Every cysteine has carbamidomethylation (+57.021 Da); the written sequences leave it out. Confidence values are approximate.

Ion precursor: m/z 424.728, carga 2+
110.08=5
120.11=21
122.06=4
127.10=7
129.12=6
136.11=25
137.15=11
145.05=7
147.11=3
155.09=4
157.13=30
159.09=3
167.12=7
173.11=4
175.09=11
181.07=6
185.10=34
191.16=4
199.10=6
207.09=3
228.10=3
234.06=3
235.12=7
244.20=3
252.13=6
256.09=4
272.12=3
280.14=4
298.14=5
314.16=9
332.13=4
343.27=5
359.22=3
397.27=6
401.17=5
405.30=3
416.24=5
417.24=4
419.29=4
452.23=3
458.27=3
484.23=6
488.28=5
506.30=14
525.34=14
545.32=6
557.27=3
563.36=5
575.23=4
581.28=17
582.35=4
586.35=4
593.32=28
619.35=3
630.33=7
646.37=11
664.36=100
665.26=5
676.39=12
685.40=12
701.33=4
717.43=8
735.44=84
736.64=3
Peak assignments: 120.11 = imm. F, 157.13 = a2, 185.10 = y1 or b2, 228.10 = a3, 314.16 = y2-H2O, 332.13 = y2, 343.27 = b4, 419.29 = y3, 488.28 = y4-H2O, 506.30 = y4, 593.32 = y5, 646.37 = b7-H2O or y6-H2O, 664.36 = y6, 665.26 = y6 M+1, 717.43 = y7-H2O, 735.44 = y7
Ranking:
1. IAASSSFR[Label:13C(6)15N(4)] - very strong, 99%
PTMs: a heavy SILAC label on R8 | Chemical formula: C30[13C]6H59N7[15N]4O12 | Theoretical neutral mass: 847.4427 Da | Protein's organism: Homo sapiens | Neutral mass: 847.441 Da | Order not fixed by the main ion series: F7-R8

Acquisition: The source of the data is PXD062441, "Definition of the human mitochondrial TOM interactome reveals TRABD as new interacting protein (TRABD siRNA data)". Origin (species): Homo sapiens. Sample conditions: strain: HEK293 Flp-In T-REx; material: whole cell lysate; medium: SILAC DMEM high glucose with 10% dialyzed FBS; time: 72 h after siRNA transfection; silac mix: TRABD siRNA versus non-targeting siRNA. Digestion enzyme: trypsin. Acquired on Orbitrap Ascend with HCD. Low-resolution MS/MS; allow 0.5 m/z on fragment masses.